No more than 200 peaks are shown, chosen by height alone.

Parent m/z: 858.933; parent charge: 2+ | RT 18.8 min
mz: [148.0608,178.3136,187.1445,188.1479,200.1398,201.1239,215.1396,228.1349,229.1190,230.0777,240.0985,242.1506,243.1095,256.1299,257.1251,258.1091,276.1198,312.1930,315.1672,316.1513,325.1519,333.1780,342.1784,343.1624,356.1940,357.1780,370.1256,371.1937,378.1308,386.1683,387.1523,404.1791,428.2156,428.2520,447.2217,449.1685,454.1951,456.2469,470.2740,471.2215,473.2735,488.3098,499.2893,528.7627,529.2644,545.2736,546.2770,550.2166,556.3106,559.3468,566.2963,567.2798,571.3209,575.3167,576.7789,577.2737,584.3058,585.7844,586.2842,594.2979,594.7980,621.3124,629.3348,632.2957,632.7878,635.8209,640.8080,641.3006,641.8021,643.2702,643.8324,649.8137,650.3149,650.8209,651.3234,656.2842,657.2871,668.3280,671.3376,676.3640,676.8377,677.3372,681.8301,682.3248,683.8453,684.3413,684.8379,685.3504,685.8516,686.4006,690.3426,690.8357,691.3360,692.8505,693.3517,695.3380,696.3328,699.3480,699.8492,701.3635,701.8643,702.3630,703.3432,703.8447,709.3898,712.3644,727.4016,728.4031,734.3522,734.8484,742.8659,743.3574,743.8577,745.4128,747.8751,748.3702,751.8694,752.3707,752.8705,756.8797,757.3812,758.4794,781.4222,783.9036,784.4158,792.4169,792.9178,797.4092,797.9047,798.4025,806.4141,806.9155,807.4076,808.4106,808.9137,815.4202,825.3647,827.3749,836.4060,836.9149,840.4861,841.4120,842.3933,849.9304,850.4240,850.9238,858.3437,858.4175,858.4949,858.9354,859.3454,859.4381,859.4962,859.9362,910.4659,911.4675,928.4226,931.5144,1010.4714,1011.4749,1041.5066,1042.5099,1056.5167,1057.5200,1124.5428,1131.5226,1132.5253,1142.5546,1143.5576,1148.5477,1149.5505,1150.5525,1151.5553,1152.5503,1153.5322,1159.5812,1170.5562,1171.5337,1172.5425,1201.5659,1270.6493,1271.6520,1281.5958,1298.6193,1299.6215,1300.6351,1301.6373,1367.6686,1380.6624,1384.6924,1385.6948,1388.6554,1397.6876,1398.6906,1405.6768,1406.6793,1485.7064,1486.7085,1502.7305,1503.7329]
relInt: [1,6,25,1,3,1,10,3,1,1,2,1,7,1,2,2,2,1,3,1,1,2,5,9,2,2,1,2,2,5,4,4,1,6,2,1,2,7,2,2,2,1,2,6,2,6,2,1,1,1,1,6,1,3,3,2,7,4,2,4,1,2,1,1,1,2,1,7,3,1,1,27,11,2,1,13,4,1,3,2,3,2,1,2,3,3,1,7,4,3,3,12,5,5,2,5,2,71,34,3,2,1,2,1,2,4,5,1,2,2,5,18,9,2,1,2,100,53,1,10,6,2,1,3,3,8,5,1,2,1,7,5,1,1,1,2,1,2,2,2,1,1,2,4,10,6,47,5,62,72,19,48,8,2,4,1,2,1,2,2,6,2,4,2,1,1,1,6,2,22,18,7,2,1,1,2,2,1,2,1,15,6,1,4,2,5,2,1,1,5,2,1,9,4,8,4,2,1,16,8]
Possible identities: {"TLPPSREEMTKNQVS": "99%"}
Mods: none
Monoisotopic mass: 1715.8512 Da
Matched intensity: 45%
Bonds covered: 10 of 14
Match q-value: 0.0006
Observed mass: 1715.851 Da
Cleavage: one end was not made by the enzyme
Annotated peaks:
y3	333.1780
y4	447.2217
y5	575.3167
y6	676.3640
y12	1405.6768
y12^2+	703.3432
y13	1502.7305
y13^2+	751.8694
b2	215.1396
b3	312.1930
b7	781.4222
b8	910.4659
b9	1041.5066
b10	1142.5546
b11	1270.6493
b12	1384.6924
b12^2+	692.8505
b13^2+	756.8797
b14^2+	806.4141
y3-H2O	315.1672
y3-NH3	316.1513
y12-NH3	1388.6554
y13-NH3	1485.7064
y13-H2O^2+	742.8659
y13-NH3^2+	743.3574
b10-H2O	1124.5428
b12-NH3	1367.6686
b12-H2O^2+	683.8453
b12-NH3^2+	684.3413
b13-H2O^2+	747.8751
b13-NH3^2+	748.3702
b14-H2O^2+	797.4092
b14-NH3^2+	797.9047
a2	187.1445
p-H2O^2+	849.9304
p-NH3^2+	850.4240
p^2+	858.9354
internal QV-CO	200.1398
internal QV	228.1349
internal NQ	243.1095
internal NQV	342.1784
internal KNQV	470.2740
internal PPSREE	696.3328
a2 M+1	188.1479
b12-NH3^2+ M+1	684.8379
b12^2+ M+1	693.3517
y12^2+ M+1	703.8447
y13-NH3^2+ M+1	743.8577
y13^2+ M+1	752.3707
y13^2+ M+2	752.8705
b13^2+ M+1	757.3812
b14-NH3^2+ M+1	798.4025
b14^2+ M+1	806.9155
p-NH3^2+ M+1	850.9238
p^2+ M+1	859.4381
p^2+ M+2	859.9362
b8 M+1	911.4675
b9 M+1	1042.5099
b10 M+1	1143.5576
b11 M+1	1271.6520
b12 M+1	1385.6948
y12 M+1	1406.6793
y13-NH3 M+1	1486.7085
y13 M+1	1503.7329

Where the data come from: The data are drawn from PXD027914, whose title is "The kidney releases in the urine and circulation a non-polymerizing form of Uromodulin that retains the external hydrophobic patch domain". The sample was taken from Homo sapiens. Conditions of this sample: method: Orbitrap Fusion Lumos, chymotrypsin digest, EThcD. The proteins had been digested by chymotrypsin. Fragmentation type: HCD.